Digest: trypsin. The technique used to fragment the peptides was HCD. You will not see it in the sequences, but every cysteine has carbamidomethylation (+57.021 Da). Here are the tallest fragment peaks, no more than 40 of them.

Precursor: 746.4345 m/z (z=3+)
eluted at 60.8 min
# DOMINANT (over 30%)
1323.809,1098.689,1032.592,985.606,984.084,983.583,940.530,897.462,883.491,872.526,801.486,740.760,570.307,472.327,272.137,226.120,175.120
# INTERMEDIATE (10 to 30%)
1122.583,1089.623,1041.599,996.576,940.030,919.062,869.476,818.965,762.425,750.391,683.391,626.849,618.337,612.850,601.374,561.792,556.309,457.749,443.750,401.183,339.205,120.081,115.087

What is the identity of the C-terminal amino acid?
That is arginine (R).

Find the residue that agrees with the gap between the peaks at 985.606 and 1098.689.
Gap of 113.083 observed, consistent with residue mass 113.084 for leucine or isoleucine (L/I).

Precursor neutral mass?
2236.282 Da [(m/z − 1.00728) × 3].

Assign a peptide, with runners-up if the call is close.
1) RDERPLFPQILASIELLAR (very strong)

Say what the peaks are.
  120.081 F immonium
  175.120 y1
  226.120 int(PQ)
  272.137 b2
  339.205 int(PQI)
  401.183 b3
  457.749 b7²⁺
  472.327 y4
  561.792 b9-NH3²⁺
  570.307 b9²⁺
  601.374 y5
  618.337 b10-NH3²⁺
  626.849 b10²⁺
  683.391 b11²⁺
  740.760 prec-NH3³⁺
  750.391 b6-NH3
  762.425 b13²⁺
  801.486 y7
  818.965 b14²⁺
  872.526 y8
  883.491 b15²⁺
  897.462 b7-NH3
  919.062 y16²⁺
  940.030 b16²⁺
  940.530 b16²⁺ M+1
  983.583 y17²⁺
  984.084 y17²⁺ M+1
  985.606 y9
  996.576 b17²⁺
  1032.592 y18-NH3²⁺
  1098.689 y10
  1122.583 b9-NH3
  1323.809 y12

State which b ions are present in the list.
b2, b3, b7, b9, b10, b11, b13, b14, b15, b16 and b17.

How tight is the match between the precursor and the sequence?
The error is +5.6 ppm relative to the theoretical m/z of 746.4303.